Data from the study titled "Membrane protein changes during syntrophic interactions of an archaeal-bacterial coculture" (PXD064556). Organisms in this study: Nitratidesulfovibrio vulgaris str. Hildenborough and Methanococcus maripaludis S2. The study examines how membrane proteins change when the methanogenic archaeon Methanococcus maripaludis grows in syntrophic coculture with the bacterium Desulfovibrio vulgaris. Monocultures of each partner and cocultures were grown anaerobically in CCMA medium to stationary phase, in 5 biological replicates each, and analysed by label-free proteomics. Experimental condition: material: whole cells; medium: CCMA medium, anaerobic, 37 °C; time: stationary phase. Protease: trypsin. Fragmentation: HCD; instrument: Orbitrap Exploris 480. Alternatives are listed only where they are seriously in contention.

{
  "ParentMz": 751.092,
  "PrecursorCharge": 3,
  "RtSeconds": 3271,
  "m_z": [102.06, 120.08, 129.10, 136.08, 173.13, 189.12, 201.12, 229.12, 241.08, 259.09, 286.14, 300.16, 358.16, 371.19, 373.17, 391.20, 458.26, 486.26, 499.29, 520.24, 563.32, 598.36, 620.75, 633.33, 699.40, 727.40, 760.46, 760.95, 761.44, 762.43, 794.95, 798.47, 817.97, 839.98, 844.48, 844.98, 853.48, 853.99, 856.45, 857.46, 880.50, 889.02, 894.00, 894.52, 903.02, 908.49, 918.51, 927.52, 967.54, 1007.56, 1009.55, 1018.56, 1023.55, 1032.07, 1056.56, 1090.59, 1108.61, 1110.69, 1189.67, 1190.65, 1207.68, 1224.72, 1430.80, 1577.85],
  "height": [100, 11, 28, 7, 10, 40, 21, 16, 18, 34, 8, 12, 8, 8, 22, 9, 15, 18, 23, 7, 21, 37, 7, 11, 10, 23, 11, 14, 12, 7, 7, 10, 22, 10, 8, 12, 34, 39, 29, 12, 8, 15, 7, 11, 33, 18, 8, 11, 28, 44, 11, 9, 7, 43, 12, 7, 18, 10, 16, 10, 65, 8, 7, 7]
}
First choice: ISDGIFKFVTVKLADAVEEVA
Chance of being right: 0.90
Modifications: none | Monoisotopic mass: 2250.2148 Da | Matched intensity: 71% | Bonds covered: 14 of 20 | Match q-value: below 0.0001 | Protein: Small ribosomal subunit protein bS6 (rpsF, Q72DH3) | Position in protein: 81-101 | Organism: Nitratidesulfovibrio vulgaris | Measured neutral mass: 2250.254 Da | Stretches of unproven order: I1-S2, D3-G4, K7-F8, K12-A14, V20-A21
Labelled peaks: 102.06 -> immonium E | 120.08 -> immonium F | 173.13 -> a2 | 189.12 -> y2 | 201.12 -> b2 | 229.12 -> int(VE) | 241.08 -> int(EE-H2O) | 259.09 -> int(EE) | 286.14 -> int(DGI) | 300.16 -> y3-H2O | 358.16 -> int(VEE) | 371.19 -> int(LADA) | 373.17 -> b4 | 458.26 -> a5 | 486.26 -> b5 | 563.32 -> y11-H2O^2+ | 633.33 -> b6 | 760.46 -> b14^2+ | 760.95 -> b14^2+ isotope | 817.97 -> b15^2+ | 844.48 -> b16-H2O^2+ | 844.98 -> b16-NH3^2+ | 853.48 -> b16^2+ | 853.99 -> b16^2+ isotope | 880.50 -> a8 | 894.52 -> b17-NH3^2+ | 903.02 -> b17^2+ | 908.49 -> b8 | 967.54 -> b18^2+ | 1007.56 -> b9 | 1023.55 -> b19-NH3^2+ | 1032.07 -> b19^2+ | 1090.59 -> b10-H2O | 1108.61 -> b10 | 1189.67 -> b11-H2O | 1190.65 -> b11-NH3 | 1207.68 -> b11